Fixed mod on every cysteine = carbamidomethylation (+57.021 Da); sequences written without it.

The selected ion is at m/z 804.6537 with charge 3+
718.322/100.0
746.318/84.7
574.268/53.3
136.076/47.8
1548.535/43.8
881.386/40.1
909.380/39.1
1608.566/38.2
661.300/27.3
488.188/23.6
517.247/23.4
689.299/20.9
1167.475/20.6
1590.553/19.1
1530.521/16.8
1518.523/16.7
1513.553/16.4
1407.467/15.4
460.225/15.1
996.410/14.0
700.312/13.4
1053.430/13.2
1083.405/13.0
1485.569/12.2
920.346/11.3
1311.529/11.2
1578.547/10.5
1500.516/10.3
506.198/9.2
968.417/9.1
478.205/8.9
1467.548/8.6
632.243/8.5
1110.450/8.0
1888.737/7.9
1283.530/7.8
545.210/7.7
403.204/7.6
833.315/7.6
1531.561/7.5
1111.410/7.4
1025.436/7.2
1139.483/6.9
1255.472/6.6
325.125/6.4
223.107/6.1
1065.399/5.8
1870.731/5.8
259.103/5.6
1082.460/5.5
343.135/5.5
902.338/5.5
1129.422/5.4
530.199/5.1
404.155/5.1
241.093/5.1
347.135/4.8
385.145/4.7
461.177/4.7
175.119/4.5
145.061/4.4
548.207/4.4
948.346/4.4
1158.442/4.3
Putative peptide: GGGGGGYGSGGSSYGSGGGS(+27.99)YGSGGGGGGGR
Probability: 60%
Also possible: GGGGGGYGSGGSSYGS(+27.99)GGGSYGSGGGGGGGR [20%]
Observed mass: 2410.939 Da
Annotation, assuming the first:
  136.076 imm Y
  145.061 int GS
  175.119 y1+
  259.103 int GSGG
  325.125 b6-H2O+
  343.135 b6+
  403.204 y5+
  460.225 y6+
  478.205 a7+
  488.188 b7-H2O+
  506.198 b7+
  517.247 y7+
  545.210 b8-H2O+
  574.268 y8+
  632.243 b9-H2O+
  661.300 y9+
  700.312 y10-H2O+
  718.322 y10+
  833.315 b12-H2O+
  881.386 y11+
  920.346 b13-H2O+
  996.410 y12+
  1053.430 y13+
  1083.405 b14-H2O+
  1110.450 y14+
  1158.442 b15+
  1167.475 y15+
  1311.529 y17+
  1513.553 b20-H2O+
  1531.561 b20+
  1888.737 y24-H2O+

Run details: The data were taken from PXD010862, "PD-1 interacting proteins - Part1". The material is from Mus musculus. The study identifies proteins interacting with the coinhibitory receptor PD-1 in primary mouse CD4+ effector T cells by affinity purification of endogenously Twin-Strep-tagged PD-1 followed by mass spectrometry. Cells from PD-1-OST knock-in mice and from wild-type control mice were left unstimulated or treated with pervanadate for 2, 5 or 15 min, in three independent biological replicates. Sample details: material: CD4+ effector T cells; extract: Strep-Tactin affinity purification of PD-1 complexes. The protease used was trypsin. The instrument used was Orbitrap Fusion Lumos. Multiply charged fragments may be listed at their singly charged m/z, since the data were charge-deconvoluted.